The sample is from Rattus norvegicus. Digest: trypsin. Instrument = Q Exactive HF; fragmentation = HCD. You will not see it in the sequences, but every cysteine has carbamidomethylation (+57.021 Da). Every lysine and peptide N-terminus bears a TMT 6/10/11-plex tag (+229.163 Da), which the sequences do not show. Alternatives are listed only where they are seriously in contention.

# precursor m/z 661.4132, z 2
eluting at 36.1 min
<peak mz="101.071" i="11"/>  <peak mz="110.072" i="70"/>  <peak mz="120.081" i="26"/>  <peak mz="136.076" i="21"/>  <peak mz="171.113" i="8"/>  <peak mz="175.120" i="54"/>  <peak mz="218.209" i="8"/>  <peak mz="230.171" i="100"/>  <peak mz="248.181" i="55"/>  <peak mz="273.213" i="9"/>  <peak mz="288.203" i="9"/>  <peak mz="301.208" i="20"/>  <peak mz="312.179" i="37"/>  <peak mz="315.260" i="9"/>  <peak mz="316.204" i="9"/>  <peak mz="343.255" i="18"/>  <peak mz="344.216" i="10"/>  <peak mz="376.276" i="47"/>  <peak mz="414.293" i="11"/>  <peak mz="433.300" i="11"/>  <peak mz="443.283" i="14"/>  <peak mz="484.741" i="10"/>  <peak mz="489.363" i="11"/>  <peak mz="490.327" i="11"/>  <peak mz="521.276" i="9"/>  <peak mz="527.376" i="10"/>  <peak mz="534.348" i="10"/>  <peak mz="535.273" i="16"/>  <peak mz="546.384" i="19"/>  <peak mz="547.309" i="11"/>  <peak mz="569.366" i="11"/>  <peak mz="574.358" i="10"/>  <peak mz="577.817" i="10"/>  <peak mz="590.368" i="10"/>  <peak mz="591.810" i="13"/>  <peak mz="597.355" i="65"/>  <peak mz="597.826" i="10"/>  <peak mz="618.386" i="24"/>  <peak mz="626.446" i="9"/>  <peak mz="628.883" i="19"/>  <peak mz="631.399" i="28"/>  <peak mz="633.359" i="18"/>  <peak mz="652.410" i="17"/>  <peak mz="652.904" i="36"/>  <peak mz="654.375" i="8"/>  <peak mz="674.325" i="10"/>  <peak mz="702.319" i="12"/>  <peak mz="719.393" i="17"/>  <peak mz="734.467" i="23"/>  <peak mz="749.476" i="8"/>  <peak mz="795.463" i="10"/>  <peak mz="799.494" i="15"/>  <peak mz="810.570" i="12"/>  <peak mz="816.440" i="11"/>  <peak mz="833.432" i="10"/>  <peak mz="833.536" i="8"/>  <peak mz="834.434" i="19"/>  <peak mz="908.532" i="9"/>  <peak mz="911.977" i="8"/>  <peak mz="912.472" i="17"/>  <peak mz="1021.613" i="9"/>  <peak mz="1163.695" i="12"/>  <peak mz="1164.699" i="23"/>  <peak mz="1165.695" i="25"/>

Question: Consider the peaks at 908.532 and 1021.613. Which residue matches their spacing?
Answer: The spacing of 113.081 matches leucine or isoleucine (L/I), whose residue mass is 113.084.

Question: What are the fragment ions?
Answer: y1 +R 175.12, y8 908.53, y9 +L 1021.61, b1 +A 301.21, b2 +L 414.29, b3 +I 527.38, b4 +V 626.45, b6 +LA 810.57, b9++ +HAE 574.36, a1 273.21, precursor-H2O++ 652.41, precursor-NH3++ 652.90, Imm-H 110.07, whole tag 230.17

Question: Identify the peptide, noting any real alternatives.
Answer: ALIVLAHAER - 0.98

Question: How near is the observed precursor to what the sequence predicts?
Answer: Expected m/z 661.4113; deviation +2.9 ppm.

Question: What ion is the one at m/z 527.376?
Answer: m/z 527.376 represents b3, namely the first 3 residues (ALI), charge 1+.

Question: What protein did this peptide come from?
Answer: NAD(P)H dehydrogenase [quinone] 1 (Nqo1, P05982), residues 6 to 15.